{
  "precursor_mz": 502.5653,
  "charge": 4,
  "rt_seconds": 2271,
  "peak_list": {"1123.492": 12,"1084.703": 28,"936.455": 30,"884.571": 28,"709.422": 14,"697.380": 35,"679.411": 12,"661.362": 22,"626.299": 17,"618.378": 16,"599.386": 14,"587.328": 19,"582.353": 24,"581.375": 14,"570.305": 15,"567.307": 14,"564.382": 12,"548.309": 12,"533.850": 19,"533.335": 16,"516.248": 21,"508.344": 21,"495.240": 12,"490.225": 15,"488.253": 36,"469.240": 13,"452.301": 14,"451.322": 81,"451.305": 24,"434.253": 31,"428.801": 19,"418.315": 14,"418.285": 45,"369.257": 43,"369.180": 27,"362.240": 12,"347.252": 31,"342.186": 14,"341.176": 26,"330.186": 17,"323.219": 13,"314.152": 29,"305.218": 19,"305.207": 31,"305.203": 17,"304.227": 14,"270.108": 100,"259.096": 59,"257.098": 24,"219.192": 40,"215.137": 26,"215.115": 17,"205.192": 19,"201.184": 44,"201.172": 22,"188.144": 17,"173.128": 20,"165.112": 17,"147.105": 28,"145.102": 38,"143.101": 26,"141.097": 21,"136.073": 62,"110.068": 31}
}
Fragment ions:
m/z 451.322: y_1 +K(+304.21)
m/z 582.353: y_2 +M
m/z 697.380: y_3 +D
m/z 369.257: b_1^2 +(+304.21)-K(+304.21)
m/z 884.571: b_2 +F
m/z 1084.703: b_4 +IS
m/z 599.386: b_5^2 +L
m/z 533.850: b_4-H2O^2
Candidates:
  (+304.21)-K(+304.21)FISLLDMK(+304.21), very strong
Calculated monoisotopic mass: 2006.2366 Da; Cleavages seen: 7 of 8; Residues the ladder does not order: I3-S4

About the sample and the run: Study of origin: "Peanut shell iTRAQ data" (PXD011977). This one is from Arachis hypogaea. Sample details: run type: fraction series; material: shell; extract: high-pH reversed-phase peptide fraction; itraq channels: mixed treatment conditions. Protease: trypsin. Instrument = TripleTOF 5600.